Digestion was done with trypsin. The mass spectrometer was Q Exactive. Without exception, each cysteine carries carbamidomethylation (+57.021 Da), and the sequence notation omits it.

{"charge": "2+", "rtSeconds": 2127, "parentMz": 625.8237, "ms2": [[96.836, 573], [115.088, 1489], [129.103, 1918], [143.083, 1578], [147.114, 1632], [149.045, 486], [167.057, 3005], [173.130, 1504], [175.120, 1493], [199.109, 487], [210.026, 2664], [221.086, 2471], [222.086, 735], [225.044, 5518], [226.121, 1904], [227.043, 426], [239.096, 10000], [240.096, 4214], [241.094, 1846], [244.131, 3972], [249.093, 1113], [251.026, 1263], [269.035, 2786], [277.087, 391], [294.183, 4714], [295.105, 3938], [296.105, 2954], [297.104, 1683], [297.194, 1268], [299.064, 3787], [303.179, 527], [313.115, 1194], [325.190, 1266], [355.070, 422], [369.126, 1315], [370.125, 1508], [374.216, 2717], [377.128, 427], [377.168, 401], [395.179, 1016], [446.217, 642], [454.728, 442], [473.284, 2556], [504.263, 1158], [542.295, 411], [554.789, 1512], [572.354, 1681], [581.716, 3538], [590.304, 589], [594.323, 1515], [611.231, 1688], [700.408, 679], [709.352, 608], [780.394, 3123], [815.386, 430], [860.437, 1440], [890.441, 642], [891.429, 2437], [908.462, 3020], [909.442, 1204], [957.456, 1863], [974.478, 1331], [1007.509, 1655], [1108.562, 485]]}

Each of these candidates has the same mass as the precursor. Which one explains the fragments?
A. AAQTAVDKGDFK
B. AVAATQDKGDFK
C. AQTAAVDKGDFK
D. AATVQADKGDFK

Best fit: D
Compare the matched b and y ions: 10 for A, 7 for B, 7 for C and 16 for D.

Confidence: 99%
Labelled peaks: y2 at 294.183 | b3 at 244.131 | y7 at 780.394 | y8 at 908.462 | y8-NH3 at 891.429 | y1-H2O at 129.103 | b3-H2O at 226.121 | b10 at 957.456 | y9 at 1007.509 | y1 at 147.114 | b2 at 143.083 | y5 at 594.323 | y10^2 at 554.789 | a2 at 115.088 | b4-H2O at 325.190 | y9^2 at 504.263 | y8-NH3^2 at 446.217 | y8-H2O at 890.441 | y6 at 709.352 | y11^2 at 590.304 | y10 at 1108.562 | y8^2 at 454.728 | b6 at 542.295